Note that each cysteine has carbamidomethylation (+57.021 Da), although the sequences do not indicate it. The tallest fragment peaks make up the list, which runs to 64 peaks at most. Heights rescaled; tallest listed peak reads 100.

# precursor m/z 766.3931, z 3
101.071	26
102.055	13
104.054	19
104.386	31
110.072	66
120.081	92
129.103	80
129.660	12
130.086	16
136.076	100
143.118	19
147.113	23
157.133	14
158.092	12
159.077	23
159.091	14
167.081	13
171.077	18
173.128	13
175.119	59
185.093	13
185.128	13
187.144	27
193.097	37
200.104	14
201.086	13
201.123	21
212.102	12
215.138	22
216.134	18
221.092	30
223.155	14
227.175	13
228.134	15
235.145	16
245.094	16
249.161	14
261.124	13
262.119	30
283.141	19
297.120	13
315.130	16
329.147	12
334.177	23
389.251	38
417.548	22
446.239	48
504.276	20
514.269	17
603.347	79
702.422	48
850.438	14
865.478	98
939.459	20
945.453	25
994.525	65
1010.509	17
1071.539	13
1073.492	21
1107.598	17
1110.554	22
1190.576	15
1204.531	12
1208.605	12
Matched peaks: y1 at 175.119, y3 at 389.251, y4 at 504.276, y5 at 603.347, y6 at 702.422, y7 at 865.478, y8 at 994.525, y9 at 1107.598, b2 at 159.077, b10 at 945.453, b13 at 1190.576, y1-NH3 at 158.092, y19-H2O(2+) at 1010.509, b4-H2O at 329.147, internal-PNA at 283.141, E immonium at 102.055, Y immonium at 136.076
Hits:
  TGTSKPNATSGSTLEYVVDTLR, highly likely
Modifications: none
Mass error: +1.2 ppm
Bonds covered: 10 of 21
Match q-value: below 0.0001
Protein match: FCD domain protein (L490_2637, A0ABR4REX7)
Residues: 5-26
Neutral mass: 2296.157 Da

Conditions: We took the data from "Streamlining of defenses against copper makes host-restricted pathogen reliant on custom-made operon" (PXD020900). The sample comes from Bordetella bronchiseptica. The study examines how Bordetella species cope with copper excess. Bacteria grown in Stainer-Scholte medium with or without 2 mM CuSO4 were analysed by shotgun proteomics of soluble and insoluble fractions to find copper-induced proteins. Recorded for this sample: material: cells; medium: Stainer-Scholte medium. The digesting enzyme was trypsin. Spectra were acquired on Q Exactive.